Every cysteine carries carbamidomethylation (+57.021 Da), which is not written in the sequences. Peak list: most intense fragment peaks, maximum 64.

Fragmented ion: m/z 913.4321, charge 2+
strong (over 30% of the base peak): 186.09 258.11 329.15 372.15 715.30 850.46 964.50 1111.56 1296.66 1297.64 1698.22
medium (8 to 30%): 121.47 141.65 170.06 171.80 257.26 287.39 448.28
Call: (carb)-AAADASNAFNSTVDSTLK
Assignment confidence: very low
Fragment matches: 448.28 = y4 | 850.46 = y8 | 964.50 = y9 | 1111.56 = y10 | 1296.66 = y12 | 186.09 = b2 | 372.15 = b4 | 715.30 = b8 | 258.11 = int AAD | 329.15 = int AADA

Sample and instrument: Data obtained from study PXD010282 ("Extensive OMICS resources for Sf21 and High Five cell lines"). The study covers Spodoptera frugiperda and Trichoplusia ni. Conditions of this sample: strain: High Five; material: cells; extract: tryptic peptides, high pH reversed-phase prefractionated; method: MaxQuant Andromeda peak list, HCD FTMS. The protease used was trypsin. Peaks come from MaxQuant's processed lists, in which most multiply charged fragments are given as 1+.